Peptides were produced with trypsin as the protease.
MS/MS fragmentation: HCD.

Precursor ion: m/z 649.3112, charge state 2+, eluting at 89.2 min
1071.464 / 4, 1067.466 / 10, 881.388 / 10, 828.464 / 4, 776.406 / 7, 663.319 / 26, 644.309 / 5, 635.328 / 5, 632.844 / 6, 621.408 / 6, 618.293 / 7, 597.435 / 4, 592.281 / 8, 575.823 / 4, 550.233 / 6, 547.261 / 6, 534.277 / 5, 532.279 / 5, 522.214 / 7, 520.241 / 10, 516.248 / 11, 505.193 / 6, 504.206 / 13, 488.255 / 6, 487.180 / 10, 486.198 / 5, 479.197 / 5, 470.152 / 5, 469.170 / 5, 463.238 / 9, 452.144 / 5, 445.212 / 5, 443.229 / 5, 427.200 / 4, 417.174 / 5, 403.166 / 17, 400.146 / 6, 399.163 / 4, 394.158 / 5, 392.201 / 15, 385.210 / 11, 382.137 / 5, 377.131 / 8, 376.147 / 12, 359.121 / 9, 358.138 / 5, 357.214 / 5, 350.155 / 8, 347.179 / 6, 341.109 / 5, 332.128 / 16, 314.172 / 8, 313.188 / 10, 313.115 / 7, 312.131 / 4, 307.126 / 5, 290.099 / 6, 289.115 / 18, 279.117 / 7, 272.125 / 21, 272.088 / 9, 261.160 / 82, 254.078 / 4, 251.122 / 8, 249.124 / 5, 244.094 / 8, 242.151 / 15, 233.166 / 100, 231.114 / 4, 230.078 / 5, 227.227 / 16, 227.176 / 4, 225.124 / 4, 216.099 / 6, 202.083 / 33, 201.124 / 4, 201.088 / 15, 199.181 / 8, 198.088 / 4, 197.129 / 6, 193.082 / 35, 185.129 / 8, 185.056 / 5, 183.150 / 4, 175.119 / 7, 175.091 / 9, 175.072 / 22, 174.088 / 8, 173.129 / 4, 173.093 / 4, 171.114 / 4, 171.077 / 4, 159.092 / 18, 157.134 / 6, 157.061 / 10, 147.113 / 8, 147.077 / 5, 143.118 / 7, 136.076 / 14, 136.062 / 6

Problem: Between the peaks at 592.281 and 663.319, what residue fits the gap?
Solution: That is a gap of 71.038, so it matches alanine (A) (residue mass 71.037).

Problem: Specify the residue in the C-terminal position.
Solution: Serine (S).

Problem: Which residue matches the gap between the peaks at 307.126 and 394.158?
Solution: Between the peaks lies a gap of 87.032, matching serine (S), for which the residue mass is 87.032.

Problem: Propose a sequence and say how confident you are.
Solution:
* LFMAEALQSNSS, probability 99%

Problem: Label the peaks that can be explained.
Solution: a2 233.17, b2 261.16, y2 193.08, b6 663.32, y2-H2O 175.07, internal AEA 272.13, y3-H2O 289.12, internal MAEA 403.17, internal MAE 332.13, b3 392.20, y5-H2O 504.21, y4-H2O 376.15, internal AEAL 385.21, internal ALQ 313.19, b4 463.24, internal EAL 314.17, b5 592.28, internal FMA 350.16, y4-NH3 377.13, b7 776.41, y5 522.21, y3-NH3 290.10, y5-NH3 505.19, y4 394.16, internal FMAE 479.20, internal LQSN 443.23, a6 635.33, internal QSNS 417.17, y3 307.13

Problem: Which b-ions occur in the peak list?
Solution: b2, b3, b4, b5, b6 and b7.